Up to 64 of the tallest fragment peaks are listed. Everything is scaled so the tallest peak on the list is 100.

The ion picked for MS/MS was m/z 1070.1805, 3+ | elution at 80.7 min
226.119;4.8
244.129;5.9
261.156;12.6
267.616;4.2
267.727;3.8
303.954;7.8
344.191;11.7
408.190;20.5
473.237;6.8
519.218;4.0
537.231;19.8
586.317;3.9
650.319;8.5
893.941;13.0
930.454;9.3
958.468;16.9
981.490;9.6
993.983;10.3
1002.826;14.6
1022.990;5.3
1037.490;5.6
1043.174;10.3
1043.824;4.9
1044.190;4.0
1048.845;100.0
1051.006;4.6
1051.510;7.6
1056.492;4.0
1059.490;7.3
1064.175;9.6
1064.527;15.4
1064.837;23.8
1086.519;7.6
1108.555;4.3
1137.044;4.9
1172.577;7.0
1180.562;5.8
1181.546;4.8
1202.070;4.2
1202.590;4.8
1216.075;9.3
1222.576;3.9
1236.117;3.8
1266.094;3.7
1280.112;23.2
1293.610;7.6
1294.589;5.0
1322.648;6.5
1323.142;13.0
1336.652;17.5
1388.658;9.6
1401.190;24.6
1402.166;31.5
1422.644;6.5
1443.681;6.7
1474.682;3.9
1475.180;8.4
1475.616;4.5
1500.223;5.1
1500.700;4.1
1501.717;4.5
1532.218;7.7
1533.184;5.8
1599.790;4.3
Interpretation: SDLSRELEEISERLEEAGGATSAQIEM[Oxidation]NK
Estimated confidence: secure
Chemical formula: C130H218N38O54S; Explained intensity: 66%; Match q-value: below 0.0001; Measured neutral mass: 3207.520 Da
Peak annotations: 244.129 is y2-NH3+, 261.156 is y2+, 344.191 is y3-CH4SO+, 408.190 is y3+, 473.237 is y4-CH4SO+, 519.218 is y4-H2O+, 537.231 is y4+, 586.317 is y5-CH4SO+, 650.319 is y5+, 893.941 is b15++, 930.454 is b8+, 958.468 is b16++, 993.983 is b17++, 1002.826 is y27+++, 1037.490 is y9+, 1048.845 is prec-CH4SO+++, 1051.006 is b19++, 1051.510 is b19++ isotope, 1059.490 is b9+, 1064.175 is prec-H2O+++, 1086.519 is b20++, 1137.044 is b21++, 1172.577 is b10+, 1180.562 is b22++, 1216.075 is b23++, 1222.576 is y12+, 1280.112 is b24++, 1293.610 is y13+, 1336.652 is b25++, 1388.658 is b12+, 1401.190 is b26++, 1422.644 is y14+, 1474.682 is b27++, 1475.180 is b27++ isotope

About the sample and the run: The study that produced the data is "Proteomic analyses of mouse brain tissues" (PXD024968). The sample derives from Mus musculus. The sample was digested using trypsin. Note that the data were acquired on Q Exactive HF with HCD fragmentation.